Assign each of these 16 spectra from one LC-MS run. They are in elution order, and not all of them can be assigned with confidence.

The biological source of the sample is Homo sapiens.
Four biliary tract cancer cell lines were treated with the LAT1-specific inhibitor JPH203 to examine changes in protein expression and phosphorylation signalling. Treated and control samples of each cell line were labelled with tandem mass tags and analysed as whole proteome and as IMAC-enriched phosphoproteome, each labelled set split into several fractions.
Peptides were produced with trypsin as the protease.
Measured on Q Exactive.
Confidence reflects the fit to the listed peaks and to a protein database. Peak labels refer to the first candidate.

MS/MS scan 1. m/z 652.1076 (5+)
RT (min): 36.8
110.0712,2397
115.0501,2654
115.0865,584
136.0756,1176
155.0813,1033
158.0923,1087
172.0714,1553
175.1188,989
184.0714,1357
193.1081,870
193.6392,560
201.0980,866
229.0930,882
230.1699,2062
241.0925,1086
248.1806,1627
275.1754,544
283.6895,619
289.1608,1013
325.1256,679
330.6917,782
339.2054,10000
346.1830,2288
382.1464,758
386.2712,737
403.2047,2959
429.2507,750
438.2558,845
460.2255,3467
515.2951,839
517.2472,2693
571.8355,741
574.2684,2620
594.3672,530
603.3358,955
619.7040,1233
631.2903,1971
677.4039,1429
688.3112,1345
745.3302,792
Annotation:
175.1188 → y1 +R
289.1608 → y3 +GG
346.1830 → y4 +G
403.2047 → y5 +G
460.2255 → y6 +G
517.2472 → y7 +G
574.2684 → y8 +G
631.2903 → y9 +G
688.3112 → y10 +G
745.3302 → y11 +G
386.2712 → b1 +(tmt)-R
193.6392 → b1 2+
594.3672 → b3 +AH
158.0923 → y1-NH3
677.4039 → b4-H3PO4
339.2054 → b4-H3PO4 2+
438.2558 → b6-H3PO4 2+
515.2951 → b8-H3PO4 2+
571.8355 → b9-H3PO4 2+
115.0501 → int(GG)
155.0813 → int(PG)
172.0714 → int(GGG)
229.0930 → int(GGGG)
110.0712 → immonium H
136.0756 → immonium Y
230.1699 → intact tag
Candidate: (tmt)-RAHT(ph)PTPGIYMGRPTHSGGGGGGGGGGGGGGGGR
Confidence: 0.85
Chemical formula: C127[13C]4H208N48[15N]O45PS
Error: -1.2 ppm
Bond coverage: 12 of 33
Taxon: Homo sapiens
Order not fixed by the main ion series: A2-H3, T4-G23

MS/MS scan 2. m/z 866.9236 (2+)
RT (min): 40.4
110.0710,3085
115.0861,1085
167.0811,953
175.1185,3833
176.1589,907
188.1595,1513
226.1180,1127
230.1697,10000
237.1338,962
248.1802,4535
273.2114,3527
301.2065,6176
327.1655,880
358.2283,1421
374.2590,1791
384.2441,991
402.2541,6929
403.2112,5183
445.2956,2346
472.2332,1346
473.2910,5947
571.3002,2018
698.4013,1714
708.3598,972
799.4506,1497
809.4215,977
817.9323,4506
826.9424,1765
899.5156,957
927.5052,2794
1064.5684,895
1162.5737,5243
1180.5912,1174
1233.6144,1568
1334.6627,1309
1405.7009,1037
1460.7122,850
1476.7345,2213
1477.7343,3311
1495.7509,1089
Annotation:
175.1185 → y1 +R
403.2112 → y3 +PM
301.2065 → b1 +(tmt)-A
402.2541 → b2 +T
473.2910 → b3 +A
698.4013 → b5 +PQ
799.4506 → b6 +T
927.5052 → b7 +Q
1064.5684 → b8 +H
472.2332 → y4-H3PO4
571.3002 → y5-H3PO4
708.3598 → y6-H3PO4
1162.5737 → y10-H3PO4
1233.6144 → y11-H3PO4
1334.6627 → y12-H3PO4
384.2441 → b2-H2O
273.2114 → a1
374.2590 → a2
445.2956 → a3
899.5156 → a7
817.9323 → precursor-H3PO4 2+
226.1180 → int(PQ)
237.1338 → int(HV)
327.1655 → int(PQT)
110.0710 → immonium H
230.1697 → intact tag
Candidate: (tmt)-ATAPQTQHVS(ph)PMR
Confidence: 0.99
Chemical formula: C67[13C]4H119N21[15N]O24PS
Error: -0.2 ppm
Bond coverage: 9 of 12
Taxon: Homo sapiens
Order not fixed by the main ion series: P4-Q5, V9-S10, P11-M12

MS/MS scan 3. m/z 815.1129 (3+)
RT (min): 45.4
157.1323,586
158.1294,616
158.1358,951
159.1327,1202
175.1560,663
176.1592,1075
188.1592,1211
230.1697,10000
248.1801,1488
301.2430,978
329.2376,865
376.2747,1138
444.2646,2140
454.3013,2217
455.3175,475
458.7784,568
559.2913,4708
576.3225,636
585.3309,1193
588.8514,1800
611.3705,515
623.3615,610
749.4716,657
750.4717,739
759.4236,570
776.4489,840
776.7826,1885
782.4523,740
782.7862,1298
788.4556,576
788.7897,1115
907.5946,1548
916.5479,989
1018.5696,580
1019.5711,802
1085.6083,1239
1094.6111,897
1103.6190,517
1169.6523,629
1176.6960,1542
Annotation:
376.2747 → y1 +K(tmt)
907.5946 → y4 +SSK(tmt)
454.3013 → y4 2+
1176.6960 → y7 +PGD
588.8514 → y7 2+
329.2376 → b1 +(tmt)-V
444.2646 → b2 +D
559.2913 → b3 +D
916.5479 → b4 +K(tmt)
458.7784 → b4 2+
623.3615 → y8-H3PO4 2+
1169.6523 → b7-H3PO4
585.3309 → b7-H3PO4 2+
301.2430 → a1
782.4523 → precursor-H3PO4 3+
455.3175 → int(K(tmt)P)
230.1697 → intact tag
782.7862 → precursor-H3PO4 3+ isotope
Candidate: (tmt)-VDDK(tmt)PSS(ph)PGDSSK(tmt)K(tmt)
Confidence: 0.98
Chemical formula: C91[13C]16H180N21[15N]4O36P
Error: -0.4 ppm
Bond coverage: 7 of 13
Taxon: Homo sapiens
Order not fixed by the main ion series: P5-S7, P8-D10, S11-K13

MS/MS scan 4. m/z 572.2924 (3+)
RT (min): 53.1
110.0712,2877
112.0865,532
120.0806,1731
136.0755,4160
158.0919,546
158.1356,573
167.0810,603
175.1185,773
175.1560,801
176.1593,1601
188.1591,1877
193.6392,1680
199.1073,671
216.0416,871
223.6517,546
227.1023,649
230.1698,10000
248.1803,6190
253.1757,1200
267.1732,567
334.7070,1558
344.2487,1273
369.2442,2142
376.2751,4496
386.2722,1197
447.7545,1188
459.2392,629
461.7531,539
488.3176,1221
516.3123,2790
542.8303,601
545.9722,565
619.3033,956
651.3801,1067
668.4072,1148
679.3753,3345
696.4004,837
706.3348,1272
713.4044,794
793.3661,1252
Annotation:
376.2751 → y1 +K(tmt)
619.3033 → y2 +Y(ph)
706.3348 → y3 +S
793.3661 → y4 +S
386.2722 → b1 +(tmt)-R
193.6392 → b1 2+
267.1732 → b2 2+ +F
696.4004 → b3 +Y
461.7531 → b5 2+ +PE
516.3123 → b2-NH3
679.3753 → b3-NH3
668.4072 → a3
112.0865 → immonium R-NH3
120.0806 → immonium F
136.0755 → immonium Y
216.0416 → immonium Y(ph)
230.1698 → intact tag
Candidate: (tmt)-RFYPESSY(ph)K(tmt)
Confidence: 0.99
Chemical formula: C71[13C]8H118N15[15N]2O23P
Error: +1.2 ppm
Bond coverage: 7 of 8
Taxon: Homo sapiens
Order not fixed by the main ion series: P4-E5

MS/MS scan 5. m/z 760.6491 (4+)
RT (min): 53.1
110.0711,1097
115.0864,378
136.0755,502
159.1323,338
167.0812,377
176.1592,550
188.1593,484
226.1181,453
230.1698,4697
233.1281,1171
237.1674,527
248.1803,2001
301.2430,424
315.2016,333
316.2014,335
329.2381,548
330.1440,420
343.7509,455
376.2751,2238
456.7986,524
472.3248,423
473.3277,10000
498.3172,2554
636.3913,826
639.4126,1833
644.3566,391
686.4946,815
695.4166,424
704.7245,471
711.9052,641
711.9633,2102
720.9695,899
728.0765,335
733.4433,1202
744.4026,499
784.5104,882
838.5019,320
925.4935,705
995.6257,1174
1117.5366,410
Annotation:
376.2751 → y1 +K(tmt)
473.3277 → y2 +P
237.1674 → y2 2+
636.3913 → y3 +Y
733.4433 → y4 +P
329.2381 → b1 +(tmt)-V
686.4946 → b2 +K(tmt)
343.7509 → b2 2+
456.7986 → b4 2+ +PE
644.3566 → b7 2+ +T(ph)PP
995.6257 → b5-H3PO4
498.3172 → b5-H3PO4 2+
301.2430 → a1
110.0711 → immonium H
136.0755 → immonium Y
230.1698 → intact tag
Candidate: (tmt)-VK(tmt)PET(ph)PPRQSHSGSIS(ph)PYPK(tmt)
Confidence: 0.45
Runners-up: (tmt)-VK(tmt)PET(ph)PPRQS(ph)HSGSISPYPK(tmt) 0.15; (tmt)-VK(tmt)PET(ph)PPRQSHS(ph)GSISPYPK(tmt) 0.15; (tmt)-VK(tmt)PET(ph)PPRQSHSGS(ph)ISPYPK(tmt) 0.10
Same sequence; the site is what is uncertain.
Taxon: Homo sapiens

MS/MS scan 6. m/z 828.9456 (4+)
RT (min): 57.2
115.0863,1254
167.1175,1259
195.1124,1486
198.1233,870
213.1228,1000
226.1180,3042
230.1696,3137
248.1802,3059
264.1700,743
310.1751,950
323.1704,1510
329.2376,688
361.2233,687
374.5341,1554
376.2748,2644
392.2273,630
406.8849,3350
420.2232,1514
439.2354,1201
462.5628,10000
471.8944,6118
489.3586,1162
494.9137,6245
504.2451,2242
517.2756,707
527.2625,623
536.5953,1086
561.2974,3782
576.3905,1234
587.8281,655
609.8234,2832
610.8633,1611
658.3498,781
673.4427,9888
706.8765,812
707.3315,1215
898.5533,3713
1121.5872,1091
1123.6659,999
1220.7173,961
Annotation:
376.2748 → y1 +K(tmt)
489.3586 → y2 +L
576.3905 → y3 +S
673.4427 → y4 +P
898.5533 → y6 +PQ
1123.6659 → y8 +PQ
1220.7173 → y9 +P
610.8633 → y9 2+
329.2376 → b1 +(tmt)-V
707.3315 → b10 2+
471.8944 → b10 3+
504.2451 → b11 3+ +P
536.5953 → b12 3+ +P
1121.5872 → b8-H3PO4
561.2974 → b8-H3PO4 2+
609.8234 → b9-H3PO4 2+
658.3498 → b10-H3PO4 2+
706.8765 → b11-H3PO4 2+
167.1175 → int(PP-CO)
195.1124 → int(PP)
198.1233 → int(PQ-CO)
226.1180 → int(PQ)
323.1704 → int(PPQ)
420.2232 → int(PPPQ)
517.2756 → int(PPPPQ)
230.1696 → intact tag
Candidate: (tmt)-VISHDRDS(ph)PPPPPPPPPPPQPQPSLK(tmt)
Confidence: 0.75
Runners-up: (tmt)-VIS(ph)HDRDSPPPPPPPPPPPQPQPSLK(tmt) 0.25
Same sequence; the site is what is uncertain.
Taxon: Homo sapiens

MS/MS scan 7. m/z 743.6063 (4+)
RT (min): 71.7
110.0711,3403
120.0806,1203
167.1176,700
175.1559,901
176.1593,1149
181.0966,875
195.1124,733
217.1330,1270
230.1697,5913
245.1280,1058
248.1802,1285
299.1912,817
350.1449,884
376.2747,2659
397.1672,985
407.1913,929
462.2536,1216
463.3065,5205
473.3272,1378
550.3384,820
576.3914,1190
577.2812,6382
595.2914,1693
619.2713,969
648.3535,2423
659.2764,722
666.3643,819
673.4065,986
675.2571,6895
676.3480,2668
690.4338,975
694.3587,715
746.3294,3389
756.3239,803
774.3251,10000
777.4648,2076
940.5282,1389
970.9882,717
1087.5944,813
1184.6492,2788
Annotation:
376.2747 → y1 +K(tmt)
463.3065 → y2 +S
576.3914 → y3 +I
690.4338 → y4 +N
777.4648 → y5 +S
940.5282 → y6 +Y
1087.5944 → y7 +F
1184.6492 → y8 +P
397.1672 → b1 +(tmt)-S(ph)
675.2571 → b3 +YD
774.3251 → b4 +V
673.4065 → y4-NH3
462.2536 → b2-H3PO4
577.2812 → b3-H3PO4
676.3480 → b4-H3PO4
746.3294 → a4
167.1176 → int(PP-CO)
195.1124 → int(PP)
217.1330 → int(PF-CO)
245.1280 → int(PF)
350.1449 → int(PDH)
110.0711 → immonium H
120.0806 → immonium F
230.1697 → intact tag
Candidate: (tmt)-S(ph)YDVPPPPM(ox)EPDHPFYSNISK(tmt)
Confidence: 0.99
Chemical formula: C127[13C]8H198N27[15N]2O42PS
Error: +1.5 ppm
Bond coverage: 11 of 20
Order not fixed by the main ion series: Y2-D3, P5-H13

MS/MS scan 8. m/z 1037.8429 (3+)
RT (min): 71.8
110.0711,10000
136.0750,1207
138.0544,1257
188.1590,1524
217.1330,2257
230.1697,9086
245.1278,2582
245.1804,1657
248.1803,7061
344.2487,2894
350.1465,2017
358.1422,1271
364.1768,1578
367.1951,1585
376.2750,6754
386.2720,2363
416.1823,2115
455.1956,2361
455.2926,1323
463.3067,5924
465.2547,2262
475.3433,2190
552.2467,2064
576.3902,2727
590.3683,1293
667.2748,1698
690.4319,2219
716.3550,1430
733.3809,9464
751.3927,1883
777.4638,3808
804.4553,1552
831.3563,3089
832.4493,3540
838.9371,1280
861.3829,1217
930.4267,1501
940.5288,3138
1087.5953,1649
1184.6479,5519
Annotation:
376.2750 → y1 +K(tmt)
463.3067 → y2 +S
576.3902 → y3 +I
690.4319 → y4 +N
777.4638 → y5 +S
940.5288 → y6 +Y
1087.5953 → y7 +F
1184.6479 → y8 +P
386.2720 → b1 +(tmt)-R
831.3563 → b4 +S(ph)YD
416.1823 → b4 2+
930.4267 → b5 +V
455.2926 → b2-H3PO4
733.3809 → b4-H3PO4
367.1951 → b4-H3PO4 2+
832.4493 → b5-H3PO4
465.2547 → b6-H3PO4 2+
217.1330 → int(PF-CO)
245.1278 → int(PF)
350.1465 → int(PDH)
358.1422 → int(PME)
455.1956 → int(PPME)
552.2467 → int(PPPME)
667.2748 → int(PPMEPD)
110.0711 → immonium H
136.0750 → immonium Y
230.1697 → intact tag
Candidate: (tmt)-RS(ph)YDVPPPPMEPDHPFYSNISK(tmt)
Confidence: 0.99
Chemical formula: C133[13C]8H210N31[15N]2O42PS
Error: +2.9 ppm
Bond coverage: 11 of 21
Order not fixed by the main ion series: S2-D4, P6-H14

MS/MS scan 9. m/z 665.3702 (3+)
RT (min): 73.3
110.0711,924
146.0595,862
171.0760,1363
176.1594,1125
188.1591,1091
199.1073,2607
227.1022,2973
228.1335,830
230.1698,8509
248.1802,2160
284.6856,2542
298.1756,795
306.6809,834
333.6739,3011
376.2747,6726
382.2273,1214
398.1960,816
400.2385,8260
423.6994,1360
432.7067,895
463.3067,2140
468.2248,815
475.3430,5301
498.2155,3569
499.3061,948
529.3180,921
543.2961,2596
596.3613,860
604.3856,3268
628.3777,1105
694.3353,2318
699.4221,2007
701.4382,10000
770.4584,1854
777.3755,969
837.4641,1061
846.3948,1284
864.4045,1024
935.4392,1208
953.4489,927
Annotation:
376.2747 → y1 +K(tmt)
475.3430 → y2 +V
604.3856 → y3 +E
701.4382 → y4 +P
498.2155 → b2 +(tmt)-ST(ph)
694.3353 → b4 +PV
953.4489 → b7 +TSA
400.2385 → b2-H3PO4
596.3613 → b4-H3PO4
777.3755 → b5-H2O
864.4045 → b6-H2O
935.4392 → b7-H2O
199.1073 → int(PE-CO)
227.1022 → int(PE)
228.1335 → int(VQ)
298.1756 → int(PVT)
230.1698 → intact tag
Candidate: (tmt)-ST(ph)PVTSAVQIPEVK(tmt)
Confidence: 0.85
Runners-up: (tmt)-S(ph)TPVTSAVQIPEVK(tmt) 0.10
Same sequence; the site is what is uncertain.
Chemical formula: C80[13C]8H151N18[15N]2O29P
Error: -0.7 ppm
Bond coverage: 7 of 13
Taxon: Homo sapiens
Order not fixed by the main ion series: S1-T2, P3-V4, T5-A7, V8-I10

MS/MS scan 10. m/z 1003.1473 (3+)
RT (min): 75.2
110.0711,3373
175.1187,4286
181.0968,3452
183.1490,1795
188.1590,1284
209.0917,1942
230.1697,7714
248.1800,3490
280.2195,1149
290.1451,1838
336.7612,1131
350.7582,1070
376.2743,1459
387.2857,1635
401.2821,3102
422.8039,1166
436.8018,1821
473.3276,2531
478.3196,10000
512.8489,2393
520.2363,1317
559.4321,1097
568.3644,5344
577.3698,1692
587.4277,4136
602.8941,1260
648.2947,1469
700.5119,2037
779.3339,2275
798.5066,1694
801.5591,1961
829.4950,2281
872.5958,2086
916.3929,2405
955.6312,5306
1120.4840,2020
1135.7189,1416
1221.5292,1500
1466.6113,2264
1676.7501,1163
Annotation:
175.1187 → y1 +R
290.1451 → y2 +D
520.2363 → y4 +TE
648.2947 → y5 +Q
779.3339 → y6 +M
916.3929 → y7 +H
1120.4840 → y9 +GF
1221.5292 → y10 +T
1466.6113 → y13 +GGM
1676.7501 → y15 +PL
587.4277 → b1 +(tmt)-K(tmt)
700.5119 → b2 +L
350.7582 → b2 2+
801.5591 → b3 +T
401.2821 → b3 2+
872.5958 → b4 +A
436.8018 → b4 2+
955.6312 → b5-H3PO4
478.3196 → b5-H3PO4 2+
559.4321 → a1
110.0711 → immonium H
230.1697 → intact tag
Candidate: (tmt)-K(tmt)LTAT(ph)PT(ph)PLGGMTGFHMQTEDR
Confidence: 0.99
Chemical formula: C118[13C]8H207N31[15N]2O43P2S2
Error: +1.6 ppm
Bond coverage: 14 of 21
Taxon: Homo sapiens
Order not fixed by the main ion series: T5-T7, P8-L9, G10-M12, G14-F15, T19-E20

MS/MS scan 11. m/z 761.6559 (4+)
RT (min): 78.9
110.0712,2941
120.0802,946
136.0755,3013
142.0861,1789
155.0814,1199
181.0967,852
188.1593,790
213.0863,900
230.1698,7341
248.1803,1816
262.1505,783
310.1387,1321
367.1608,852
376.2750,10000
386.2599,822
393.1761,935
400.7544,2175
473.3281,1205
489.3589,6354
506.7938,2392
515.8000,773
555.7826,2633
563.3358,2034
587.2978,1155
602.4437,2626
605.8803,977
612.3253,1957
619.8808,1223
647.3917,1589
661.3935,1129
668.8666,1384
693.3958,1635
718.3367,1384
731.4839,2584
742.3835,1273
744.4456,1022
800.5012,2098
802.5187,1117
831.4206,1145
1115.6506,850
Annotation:
376.2750 → y1 +K(tmt)
489.3589 → y2 +I
602.4437 → y3 +I
802.5187 → y5 +AE
1115.6506 → y8 +PDT
731.4839 → b3 +(tmt)-GSK(tmt)
555.7826 → b6 2+ +S(ph)PD
612.3253 → b7 2+ +L
668.8666 → b8 2+ +L
742.3835 → b9 2+ +M(ox)
800.5012 → b4-H3PO4
400.7544 → b4-H3PO4 2+
506.7938 → b6-H3PO4 2+
563.3358 → b7-H3PO4 2+
619.8808 → b8-H3PO4 2+
693.3958 → b9-H3PO4 2+
155.0814 → int(GP)
213.0863 → int(PD)
310.1387 → int(PPD)
367.1608 → int(GPPD)
136.0755 → immonium Y
230.1698 → intact tag
Candidate: (tmt)-GSK(tmt)S(ph)PDLLM(ox)YQGPPDTAEIIK(tmt)
Confidence: 0.85
Runners-up: (tmt)-GS(ph)K(tmt)SPDLLM(ox)YQGPPDTAEIIK(tmt) 0.10
Same sequence; the site is what is uncertain.
Chemical formula: C124[13C]12H223N27[15N]3O43PS
Error: -0.4 ppm
Bond coverage: 10 of 20
Taxon: Homo sapiens
Order not fixed by the main ion series: G1-K3, S4-D6, Y10-P13, P14-T16, A17-E18

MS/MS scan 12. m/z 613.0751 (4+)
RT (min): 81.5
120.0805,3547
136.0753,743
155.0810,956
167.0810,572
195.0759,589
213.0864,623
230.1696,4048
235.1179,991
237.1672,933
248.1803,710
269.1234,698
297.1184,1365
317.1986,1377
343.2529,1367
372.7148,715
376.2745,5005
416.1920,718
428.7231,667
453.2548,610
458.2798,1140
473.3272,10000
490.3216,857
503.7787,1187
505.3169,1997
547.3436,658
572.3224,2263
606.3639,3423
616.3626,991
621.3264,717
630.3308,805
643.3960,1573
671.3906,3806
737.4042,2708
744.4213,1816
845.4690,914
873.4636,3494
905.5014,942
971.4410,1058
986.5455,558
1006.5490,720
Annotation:
376.2745 → y1 +K(tmt)
473.3272 → y2 +P
237.1672 → y2 2+
343.2529 → b1 +(tmt)-L
458.2798 → b2 +D
572.3224 → b3 +N
671.3906 → b4 +V
905.5014 → b6 +PH
453.2548 → b6 2+
1006.5490 → b7 +T
503.7787 → b7 2+
630.3308 → b10-H3PO4 2+
643.3960 → a4
235.1179 → int(PH)
136.0753 → immonium Y
230.1696 → intact tag
Candidate: (tmt)-LDNVPHTPS(ph)SYIETLPK(tmt)
Confidence: 0.50
Runners-up: (tmt)-LDNVPHTPSSY(ph)IETLPK(tmt) 0.20; (tmt)-LDNVPHTPSSYIET(ph)LPK(tmt) 0.20; (tmt)-LDNVPHTPSS(ph)YIETLPK(tmt) 0.10
Same sequence; the site is what is uncertain.
Taxon: Homo sapiens

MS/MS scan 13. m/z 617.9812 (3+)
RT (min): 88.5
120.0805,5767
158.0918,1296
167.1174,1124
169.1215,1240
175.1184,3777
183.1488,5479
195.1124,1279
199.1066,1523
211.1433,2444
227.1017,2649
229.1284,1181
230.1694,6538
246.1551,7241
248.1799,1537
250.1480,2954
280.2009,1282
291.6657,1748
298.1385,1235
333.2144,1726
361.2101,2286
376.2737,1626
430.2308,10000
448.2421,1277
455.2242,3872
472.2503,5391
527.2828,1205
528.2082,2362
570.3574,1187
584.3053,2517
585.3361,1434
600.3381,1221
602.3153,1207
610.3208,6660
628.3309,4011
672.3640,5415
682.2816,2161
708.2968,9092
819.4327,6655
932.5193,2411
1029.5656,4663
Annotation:
175.1184 → y1 +R
246.1551 → y2 +A
472.2503 → y4 +PE
585.3361 → y5 +L
672.3640 → y6 +S
819.4327 → y7 +F
932.5193 → y8 +L
1029.5656 → y9 +P
361.2101 → b1 +(tmt)-M
528.2082 → b2 +S(ph)
158.0918 → y1-NH3
229.1284 → y2-NH3
455.2242 → y4-NH3
430.2308 → b2-H3PO4
527.2828 → b3-H3PO4
628.3309 → b4-H3PO4
708.2968 → b4-H2O
333.2144 → a1
167.1174 → int(PP-CO)
183.1488 → int(PL-CO)
195.1124 → int(PP)
199.1066 → int(PT)
211.1433 → int(PL)
227.1017 → int(PE)
298.1385 → int(PEA)
120.0805 → immonium F
230.1694 → intact tag
Candidate: (tmt)-MS(ph)PTPPLFSLPEAR
Confidence: 0.95
Chemical formula: C78[13C]4H132N18[15N]O25PS
Error: +0.7 ppm
Bond coverage: 10 of 13
Taxon: Homo sapiens
Order not fixed by the main ion series: P3-P5, P11-E12

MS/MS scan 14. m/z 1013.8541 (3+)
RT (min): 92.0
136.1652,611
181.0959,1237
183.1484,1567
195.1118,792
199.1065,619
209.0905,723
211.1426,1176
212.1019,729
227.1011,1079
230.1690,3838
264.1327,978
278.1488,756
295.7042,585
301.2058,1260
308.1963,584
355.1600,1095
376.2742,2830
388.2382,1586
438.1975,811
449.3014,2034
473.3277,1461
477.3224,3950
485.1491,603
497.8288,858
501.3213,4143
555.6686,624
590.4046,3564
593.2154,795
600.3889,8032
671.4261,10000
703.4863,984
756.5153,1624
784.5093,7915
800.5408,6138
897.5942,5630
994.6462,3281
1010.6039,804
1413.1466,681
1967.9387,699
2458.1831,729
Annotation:
376.2742 → y1 +K(tmt)
477.3224 → y2 +T
590.4046 → y3 +L
295.7042 → y3 2+
703.4863 → y4 +L
800.5408 → y5 +P
897.5942 → y6 +P
449.3014 → y6 2+
994.6462 → y7 +P
497.8288 → y7 2+
301.2058 → b1 +(tmt)-A
388.2382 → b2 +S
501.3213 → b3 +L
600.3889 → b4 +V
671.4261 → b5 +A
784.5093 → b6 +L
1010.6039 → b8 +PE
473.3277 → a3
756.5153 → a6
183.1484 → int(LP-CO)
195.1118 → int(PP)
199.1065 → int(PE-CO)
209.0905 → int(PE-H2O)
211.1426 → int(LP)
227.1011 → int(PE)
308.1963 → int(PPL)
355.1600 → int(PEQ)
230.1690 → intact tag
Candidate: (tmt)-ASLVALPEQT(ph)ASEEET(ph)PPPLLTK(tmt)
Confidence: 0.55
Runners-up: (tmt)-ASLVALPEQTAS(ph)EEET(ph)PPPLLTK(tmt) 0.30; (tmt)-ASLVALPEQT(ph)AS(ph)EEETPPPLLTK(tmt) 0.15
Same sequence; the site is what is uncertain.
Taxon: Homo sapiens

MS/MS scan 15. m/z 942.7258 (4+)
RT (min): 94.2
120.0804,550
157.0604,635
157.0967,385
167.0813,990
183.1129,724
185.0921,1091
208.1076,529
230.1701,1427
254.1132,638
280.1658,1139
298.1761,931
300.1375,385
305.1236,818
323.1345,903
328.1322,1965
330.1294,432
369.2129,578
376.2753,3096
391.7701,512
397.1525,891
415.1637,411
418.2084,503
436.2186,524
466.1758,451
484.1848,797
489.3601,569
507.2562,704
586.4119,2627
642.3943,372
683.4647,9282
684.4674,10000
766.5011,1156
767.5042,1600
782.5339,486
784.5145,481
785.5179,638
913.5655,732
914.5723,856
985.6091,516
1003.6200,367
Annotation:
376.2753 → y1 +K(tmt)
489.3601 → y2 +L
782.5339 → y5 +PPV
391.7701 → y5 2+
230.1701 → intact tag
Candidate: (tmt)-Y(ph)PLC(cam)SADAAVSTTPPGS(ph)PPPPPPLPEPPVLK(tmt)
Confidence: 0.10
Runners-up: (tmt)-YPLC(cam)SADAAVSTT(ph)PPGS(ph)PPPPPPLPEPPVLK(tmt) 0.10; (tmt)-YPLC(cam)S(ph)ADAAVSTTPPGS(ph)PPPPPPLPEPPVLK(tmt) 0.05; (tmt)-Y(ph)PLC(cam)SADAAVSTT(ph)PPGSPPPPPPLPEPPVLK(tmt) 0.05
Same sequence; the site is what is uncertain.

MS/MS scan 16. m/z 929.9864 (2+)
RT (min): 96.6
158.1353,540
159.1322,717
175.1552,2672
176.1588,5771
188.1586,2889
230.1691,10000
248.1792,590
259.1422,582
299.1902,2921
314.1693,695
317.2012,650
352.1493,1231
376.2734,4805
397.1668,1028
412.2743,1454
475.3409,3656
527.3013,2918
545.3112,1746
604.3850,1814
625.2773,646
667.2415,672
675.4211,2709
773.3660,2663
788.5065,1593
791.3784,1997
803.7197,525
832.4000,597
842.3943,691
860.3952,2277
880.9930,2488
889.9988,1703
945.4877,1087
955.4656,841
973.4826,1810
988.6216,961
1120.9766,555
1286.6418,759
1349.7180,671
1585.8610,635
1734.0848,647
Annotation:
376.2734 → y1 +K(tmt)
475.3409 → y2 +V
604.3850 → y3 +E
675.4211 → y4 +A
788.5065 → y5 +I
988.6216 → y7 +SI
1349.7180 → y10 +DMD
397.1668 → b1 +(tmt)-S(ph)
625.2773 → b3 +LD
412.2743 → b2-H3PO4
527.3013 → b3-H3PO4
773.3660 → b5-H3PO4
860.3952 → b6-H3PO4
973.4826 → b7-H3PO4
1286.6418 → b10-H3PO4
880.9930 → precursor-H3PO4 2+
314.1693 → int(IAE)
230.1691 → intact tag
Candidate: (tmt)-S(ph)LDMDSIIAEVK(tmt)
Confidence: 0.99
Chemical formula: C72[13C]8H138N15[15N]2O28PS
Error: +1.0 ppm
Bond coverage: 9 of 11
Taxon: Homo sapiens
Order not fixed by the main ion series: M4-D5, S6-I7